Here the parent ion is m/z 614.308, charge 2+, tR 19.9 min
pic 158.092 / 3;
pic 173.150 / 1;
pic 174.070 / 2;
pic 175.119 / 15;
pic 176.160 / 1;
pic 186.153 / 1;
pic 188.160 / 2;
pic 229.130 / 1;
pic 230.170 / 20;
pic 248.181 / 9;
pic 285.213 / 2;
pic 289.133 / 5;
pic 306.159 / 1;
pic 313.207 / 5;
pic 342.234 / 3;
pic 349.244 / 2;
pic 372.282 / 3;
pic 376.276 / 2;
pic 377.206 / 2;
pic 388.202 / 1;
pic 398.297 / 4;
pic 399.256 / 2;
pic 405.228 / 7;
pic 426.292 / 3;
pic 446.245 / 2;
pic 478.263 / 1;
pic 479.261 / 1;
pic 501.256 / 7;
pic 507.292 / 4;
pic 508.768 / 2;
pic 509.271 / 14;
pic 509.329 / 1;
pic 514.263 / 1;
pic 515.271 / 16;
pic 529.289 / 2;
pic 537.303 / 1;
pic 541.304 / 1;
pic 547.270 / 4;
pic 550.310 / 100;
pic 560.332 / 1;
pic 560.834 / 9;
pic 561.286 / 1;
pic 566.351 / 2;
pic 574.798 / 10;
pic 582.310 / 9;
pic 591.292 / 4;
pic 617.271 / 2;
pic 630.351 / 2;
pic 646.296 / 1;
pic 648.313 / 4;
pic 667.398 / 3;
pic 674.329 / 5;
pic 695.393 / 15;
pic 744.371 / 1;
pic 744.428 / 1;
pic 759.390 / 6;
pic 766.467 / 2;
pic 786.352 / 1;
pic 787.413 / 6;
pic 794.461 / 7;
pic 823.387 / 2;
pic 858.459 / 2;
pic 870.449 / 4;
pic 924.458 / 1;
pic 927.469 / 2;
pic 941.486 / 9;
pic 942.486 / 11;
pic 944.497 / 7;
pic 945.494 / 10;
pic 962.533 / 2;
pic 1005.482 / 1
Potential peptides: {"[+229.1629]-M[+15.9949]LM[+15.9949]GEVMR": "fairly high"}
Modified residues: a TMT 6/10/11-plex tag on the N-terminus, oxidation on M1 and oxidation on M3; Elemental formula: C47[13C]4H91N12[15N]O15S3; Share of listed intensity explained: 23%; Cleavages seen: 5 of 7; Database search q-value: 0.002; Protein: V-type proton ATPase subunit D (Atp6v1d, A0A8I6A161); Protein positions: 56-63; Neutral mass: 1226.601 Da
Identified fragments: 158.092 = y1-NH3, 175.119 = y1, 230.170 = whole tag, 289.133 = y2-NH3, 306.159 = y2, 377.206 = b1, 388.202 = y3-NH3, 405.228 = y3, 426.292 = b2-CH4SO, 582.310 = p-CH4SO(2+), 591.292 = y5, 630.351 = b4-CH4SO, 674.329 = y6-CH4SO, 759.390 = b5-CH4SO, 787.413 = y7-CH4SO, 823.387 = b5, 858.459 = b6-CH4SO

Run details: The analysed material came from Rattus norvegicus. Conditions of this sample: material: whole brain. Digestion was done with trypsin. The instrument in this experiment was Orbitrap Fusion; ions were fragmented by HCD.